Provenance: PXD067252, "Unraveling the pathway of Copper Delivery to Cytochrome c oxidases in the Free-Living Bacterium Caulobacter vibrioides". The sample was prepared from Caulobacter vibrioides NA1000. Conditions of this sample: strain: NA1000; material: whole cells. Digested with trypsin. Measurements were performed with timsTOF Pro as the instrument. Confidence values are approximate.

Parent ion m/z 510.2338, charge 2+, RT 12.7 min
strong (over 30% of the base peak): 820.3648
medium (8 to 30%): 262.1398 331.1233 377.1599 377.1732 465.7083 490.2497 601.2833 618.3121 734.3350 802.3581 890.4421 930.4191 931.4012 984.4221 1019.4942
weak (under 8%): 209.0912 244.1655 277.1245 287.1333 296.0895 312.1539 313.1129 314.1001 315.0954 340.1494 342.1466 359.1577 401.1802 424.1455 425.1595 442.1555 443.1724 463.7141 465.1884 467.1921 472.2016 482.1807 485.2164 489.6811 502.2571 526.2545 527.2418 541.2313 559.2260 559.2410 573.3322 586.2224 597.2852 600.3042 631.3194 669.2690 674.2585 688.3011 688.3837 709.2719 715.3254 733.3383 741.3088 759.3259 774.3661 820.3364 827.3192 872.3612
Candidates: {"AQSDQLDDK": "high"}
Elemental formula: C40H66N12O19
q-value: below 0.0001
Protein match: Tetratricopeptide repeat family protein (CCNA_01479, A0A0H3C7F9)
Position in protein: 257-265
Observed mass: 1018.453 Da
Assignments: 262.1398 -> y2, 287.1333 -> b3, 313.1129 -> QSD-H2O internal, 331.1233 -> QSD internal, 359.1577 -> y3-H2O, 377.1732 -> y3, 465.7083 -> y8-H2O++, 472.2016 -> DQLD internal, 490.2497 -> y4, 600.3042 -> y5-H2O, 601.2833 -> y5-NH3, 618.3121 -> y5, 715.3254 -> y6-H2O, 733.3383 -> y6, 741.3088 -> b7-NH3, 802.3581 -> y7-H2O, 820.3648 -> y7, 930.4191 -> y8-H2O, 931.4012 -> y8-NH3